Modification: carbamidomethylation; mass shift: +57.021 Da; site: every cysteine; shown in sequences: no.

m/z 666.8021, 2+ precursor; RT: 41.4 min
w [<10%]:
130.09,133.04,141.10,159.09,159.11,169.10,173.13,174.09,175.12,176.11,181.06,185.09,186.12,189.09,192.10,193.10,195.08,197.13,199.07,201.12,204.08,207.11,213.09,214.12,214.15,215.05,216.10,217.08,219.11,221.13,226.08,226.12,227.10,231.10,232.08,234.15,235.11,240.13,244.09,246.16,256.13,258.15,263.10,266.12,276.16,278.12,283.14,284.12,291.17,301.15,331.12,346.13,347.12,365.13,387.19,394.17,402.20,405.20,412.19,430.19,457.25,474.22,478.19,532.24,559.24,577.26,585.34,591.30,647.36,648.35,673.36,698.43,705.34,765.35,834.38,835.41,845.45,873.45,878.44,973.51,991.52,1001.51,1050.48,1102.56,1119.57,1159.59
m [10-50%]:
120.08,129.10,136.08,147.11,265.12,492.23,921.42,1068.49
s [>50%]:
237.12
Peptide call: TYFSENVSEEK (very high)
PTMs: none
Precursor mass error: +1.1 ppm
Share of listed intensity explained: 67%
Backbone bonds with an ion: 9 of 10
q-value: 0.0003
From protein: Oligopeptide/dipeptide ABC transporter, permease protein (TDE_1274, Q73N81)
Species: Treponema denticola
Observed mass: 1331.590 Da
Residues whose order the peaks leave open: T1-Y2
Marked peaks:
  120.08 immonium F
  129.10 y1-18
  130.09 y1-17
  136.08 immonium Y
  147.11 y1
  186.12 int NV-28
  189.09 int SE-28
  199.07 int SE-18
  207.11 int FS-28
  214.12 int NV
  216.10 int EN-28
  217.08 int SE
  226.08 int EN-18
  235.11 int FS
  237.12 a2
  244.09 int EN
  258.15 y2-18
  265.12 b2
  276.16 y2
  301.15 int NVS
  331.12 int SEN
  387.19 y3-18
  394.17 b3-18
  405.20 y3
  412.19 b3
  430.19 int SENV
  474.22 y4-18
  478.19 int FSEN
  492.23 y4
  591.30 y5
  705.34 y6
  834.38 y7
  921.42 y8
  1050.48 y9-18
  1068.49 y9

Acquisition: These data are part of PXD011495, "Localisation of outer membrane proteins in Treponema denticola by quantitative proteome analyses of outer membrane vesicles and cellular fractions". Organism of origin: Treponema denticola ATCC 35405. Conditions of this sample: strain: ATCC 35405. Proteins were proteolysed with trypsin. Mass spectrometer: Q Exactive. Fragmentation method: HCD.